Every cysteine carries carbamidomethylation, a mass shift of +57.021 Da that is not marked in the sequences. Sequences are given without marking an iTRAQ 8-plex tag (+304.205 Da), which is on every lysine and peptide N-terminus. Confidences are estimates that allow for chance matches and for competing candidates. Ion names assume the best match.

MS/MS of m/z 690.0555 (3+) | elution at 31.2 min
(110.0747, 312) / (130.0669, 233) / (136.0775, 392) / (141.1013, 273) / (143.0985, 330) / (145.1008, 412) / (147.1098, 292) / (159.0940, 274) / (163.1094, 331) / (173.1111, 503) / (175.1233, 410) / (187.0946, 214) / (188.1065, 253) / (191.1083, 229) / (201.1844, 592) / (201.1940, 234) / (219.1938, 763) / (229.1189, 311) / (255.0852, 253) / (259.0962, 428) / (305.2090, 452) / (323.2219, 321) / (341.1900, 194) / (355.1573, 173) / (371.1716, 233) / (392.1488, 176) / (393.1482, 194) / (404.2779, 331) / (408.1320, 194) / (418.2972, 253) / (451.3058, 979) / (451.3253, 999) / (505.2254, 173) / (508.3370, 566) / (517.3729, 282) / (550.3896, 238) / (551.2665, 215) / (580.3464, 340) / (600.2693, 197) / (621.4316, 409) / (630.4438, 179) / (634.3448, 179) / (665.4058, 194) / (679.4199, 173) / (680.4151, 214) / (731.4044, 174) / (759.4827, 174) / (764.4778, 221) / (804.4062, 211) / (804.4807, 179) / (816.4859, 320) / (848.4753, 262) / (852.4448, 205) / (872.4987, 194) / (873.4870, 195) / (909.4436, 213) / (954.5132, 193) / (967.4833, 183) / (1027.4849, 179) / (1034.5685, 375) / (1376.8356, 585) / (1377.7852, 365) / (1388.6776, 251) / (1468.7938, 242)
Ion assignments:
m/z 451.3253: y1 +K
m/z 508.3370: y2 +G
m/z 621.4316: y3 +L
m/z 418.2972: b1 +I
m/z 517.3729: b2 +V
m/z 630.4438: b3 +L
m/z 759.4827: b4 +E
m/z 1034.5685: b7 +M(+15.99)AG
Possible sequences:
1. IVLEM(+15.99)AGVENALGK (0.99)
Mods: oxidation on M5 | Calculated mass: 2067.1859 Da | Precursor error: -19.9 ppm | Share of listed intensity explained: 16% | Neutral mass: 2067.145 Da

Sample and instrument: Species sampled: Arachis hypogaea. The sample: run type: fraction series; material: shell; extract: high-pH reversed-phase peptide fraction; itraq channels: mixed treatment conditions. The sample was digested using trypsin. The experiment used TripleTOF 5600 as its mass spectrometer.